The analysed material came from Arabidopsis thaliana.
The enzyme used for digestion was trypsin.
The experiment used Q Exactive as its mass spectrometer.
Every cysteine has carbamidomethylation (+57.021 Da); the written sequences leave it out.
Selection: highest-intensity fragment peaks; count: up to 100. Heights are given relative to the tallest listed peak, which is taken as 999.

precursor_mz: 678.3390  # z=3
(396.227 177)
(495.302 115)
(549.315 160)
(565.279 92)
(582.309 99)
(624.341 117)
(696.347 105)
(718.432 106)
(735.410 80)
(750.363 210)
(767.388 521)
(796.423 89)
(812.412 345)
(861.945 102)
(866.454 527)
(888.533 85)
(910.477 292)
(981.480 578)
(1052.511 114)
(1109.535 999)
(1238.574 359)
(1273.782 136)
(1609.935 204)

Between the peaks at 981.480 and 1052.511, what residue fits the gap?
For a gap of 71.031, the match is alanine (A), with residue mass 71.037.

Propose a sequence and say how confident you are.
WNPLANVEGADVW[+31.9898]NFLR
Probability correct: 90%

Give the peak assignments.
549.315: y(4) | 767.388: y(5) | 866.454: y(6) | 1109.535: y(9) | 1238.574: y(10) | 582.309: b(5) | 696.347: b(6) | 981.480: b(9) | 1052.511: b(10) | 750.363: y(5)-NH3 | 565.279: b(5)-NH3 | 396.227: int. NPLA

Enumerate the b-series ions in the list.
b5, b6, b9 and b10.

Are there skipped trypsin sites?
There are none.

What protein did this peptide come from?
5'-adenylylsulfate reductase 2, chloroplastic (APR2, P92981), residues 251 to 267; it is shared, with other genes numbering 4.